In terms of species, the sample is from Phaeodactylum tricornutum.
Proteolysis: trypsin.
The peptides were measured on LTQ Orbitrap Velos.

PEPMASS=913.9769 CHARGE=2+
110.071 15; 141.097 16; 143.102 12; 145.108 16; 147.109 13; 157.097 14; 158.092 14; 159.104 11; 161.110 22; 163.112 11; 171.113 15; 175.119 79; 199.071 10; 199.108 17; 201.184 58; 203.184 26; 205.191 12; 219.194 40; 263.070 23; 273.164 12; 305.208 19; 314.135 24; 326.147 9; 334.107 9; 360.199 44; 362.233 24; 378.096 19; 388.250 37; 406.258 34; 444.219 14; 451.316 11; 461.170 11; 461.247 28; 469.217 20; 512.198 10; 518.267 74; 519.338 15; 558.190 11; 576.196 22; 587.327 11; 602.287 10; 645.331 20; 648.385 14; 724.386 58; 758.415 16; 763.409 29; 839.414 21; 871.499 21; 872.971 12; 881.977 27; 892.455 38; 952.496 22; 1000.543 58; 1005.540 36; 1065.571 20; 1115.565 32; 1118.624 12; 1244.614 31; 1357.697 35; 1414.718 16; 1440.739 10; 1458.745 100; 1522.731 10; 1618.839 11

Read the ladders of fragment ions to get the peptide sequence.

Precursor m/z = 913.9769, charge = 2+, neutral mass = 1825.939 Da.

y-ion ladder, read starting at the C-terminus, from H2O plus a proton (19.018):
y1 175.119: +156.101 = R
y3 360.199: +185.080 = a gap that may be A + N, or G + Q (this step gives no order)
y4 461.247: +101.048 = T
Subtracting the last y ion from MH+: 1365.70 = a gap, left open

b series, N-terminal end first, starting from the mass of a proton (1.007):
b1 406.258: +405.251 = T with the terminal +304.21
b2 519.338: +113.080 = L/I
b3 648.385: +129.047 = a gap consistent with E
b4 763.409: +115.024 = D
b5 892.455: +129.046 = E
b6 1005.540: +113.085 = L/I
b7 1118.624: +113.084 = L/I

Joining the ladders at b 1118.624 and y 461.247: 248.08 = a gap that may be M(+15.99) + T (this step gives no order)

Reading, N- to C-terminus: [iTRAQ8plex]-TL<129.047>DELL<248.08>T<185.080>R (unresolved stretches are given as masses). L stands for leucine or isoleucine, which have the same mass.

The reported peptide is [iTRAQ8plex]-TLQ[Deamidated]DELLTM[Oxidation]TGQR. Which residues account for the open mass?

129.047: Q[Deamidated], 129.043 by calculation
248.08: TM[Oxidation], 248.083 by calculation
185.080: GQ, 185.080 by calculation
Peptide mass: 1825.940 Da (calculated).

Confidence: 0.99
Identified fragments:
175.119	y1
360.199	y3
461.247	y4
406.258	b1
519.338	b2
648.385	b3
763.409	b4
892.455	b5
1005.540	b6
1118.624	b7
158.092	y1-NH3
444.219	y4-NH3
645.331	y6-CH4SO
758.415	y7-CH4SO
871.499	y8-CH4SO
1000.543	y9-CH4SO
1115.565	y10-CH4SO
1244.614	y11-CH4SO
1357.697	y12-CH4SO
881.977	prec-CH4SO++